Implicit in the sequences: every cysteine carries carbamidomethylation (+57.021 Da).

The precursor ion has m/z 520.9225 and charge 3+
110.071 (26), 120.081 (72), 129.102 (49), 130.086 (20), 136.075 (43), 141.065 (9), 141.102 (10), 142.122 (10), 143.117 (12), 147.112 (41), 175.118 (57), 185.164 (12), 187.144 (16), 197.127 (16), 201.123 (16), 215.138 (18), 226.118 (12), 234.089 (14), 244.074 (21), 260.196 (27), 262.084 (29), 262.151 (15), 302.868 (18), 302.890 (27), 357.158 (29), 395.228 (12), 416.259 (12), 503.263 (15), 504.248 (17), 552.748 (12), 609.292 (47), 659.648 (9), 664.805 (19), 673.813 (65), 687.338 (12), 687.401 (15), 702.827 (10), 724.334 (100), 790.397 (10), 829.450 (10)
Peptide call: ITEIYEGTSEIQR and a sodium ion in place of a proton (+21.982 Da), position not fixed by the fragments, very likely
Labelled peaks:
724.334  y12^2
673.813  y11^2
175.118  y1
609.292  y10^2
136.075  imm. Y
664.805  y11-H2O^2
215.138  b2
197.127  b2-H2O
187.144  a2
416.259  y3
552.748  y9^2
790.397  y7

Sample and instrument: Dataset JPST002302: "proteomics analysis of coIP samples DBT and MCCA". The sample was obtained from Mus musculus. Proteolysis was carried out with trypsin. MS2 spectra: HCD, acquired on Q Exactive.